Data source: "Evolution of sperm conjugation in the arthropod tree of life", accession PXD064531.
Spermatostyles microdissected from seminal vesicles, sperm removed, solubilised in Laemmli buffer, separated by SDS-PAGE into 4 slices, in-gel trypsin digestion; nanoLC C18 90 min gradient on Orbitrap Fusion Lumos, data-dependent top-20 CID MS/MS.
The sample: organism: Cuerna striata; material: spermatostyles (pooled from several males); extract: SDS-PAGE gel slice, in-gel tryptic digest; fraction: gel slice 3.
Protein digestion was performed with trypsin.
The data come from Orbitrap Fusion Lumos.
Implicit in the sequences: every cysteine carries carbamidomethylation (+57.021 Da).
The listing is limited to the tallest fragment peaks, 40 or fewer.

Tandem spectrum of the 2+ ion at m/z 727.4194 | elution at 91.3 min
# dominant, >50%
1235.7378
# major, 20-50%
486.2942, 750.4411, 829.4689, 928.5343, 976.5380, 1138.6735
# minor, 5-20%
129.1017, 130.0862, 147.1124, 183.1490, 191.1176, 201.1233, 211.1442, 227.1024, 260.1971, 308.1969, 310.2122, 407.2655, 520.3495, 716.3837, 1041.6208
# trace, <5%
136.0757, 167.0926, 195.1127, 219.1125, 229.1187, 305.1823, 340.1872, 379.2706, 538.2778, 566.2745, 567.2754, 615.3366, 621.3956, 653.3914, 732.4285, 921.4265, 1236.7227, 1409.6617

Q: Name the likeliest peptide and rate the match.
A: FAPPLVITEPQ[Deamidated]LK
Estimated probability: 0.98

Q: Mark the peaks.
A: 129.1017 is y1-18, 130.0862 is y1-17, 147.1124 is y1, 183.1490 is int. PL-28, 191.1176 is a2, 195.1127 is int. PP, 211.1442 is int. PL, 219.1125 is b2, 227.1024 is int. EP, 260.1971 is y2, 308.1969 is int. PPL, 310.2122 is int. PLV, 340.1872 is int. PQ[Deamidated]L, 407.2655 is int. PPLV, 486.2942 is y4, 520.3495 is int. PPLVI, 615.3366 is y5, 621.3956 is int. PPLVIT, 653.3914 is int. PLVITE, 716.3837 is y6, 829.4689 is y7, 928.5343 is y8, 1041.6208 is y9, 1138.6735 is y10, 1235.7378 is y11

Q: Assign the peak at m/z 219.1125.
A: The signal at m/z 219.1125 corresponds to b2, namely the first 2 residues (FA), charge 1+.

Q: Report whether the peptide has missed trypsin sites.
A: None were missed.

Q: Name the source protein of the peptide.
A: Ornithine aminotransferase (g.37110, A0A1B6GNX8, Cuerna arida), residues 430 to 442; it is shared, with other genes numbering 1.

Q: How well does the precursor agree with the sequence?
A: The calculated m/z equals 727.4187; accordingly, the error equals +1.0 ppm.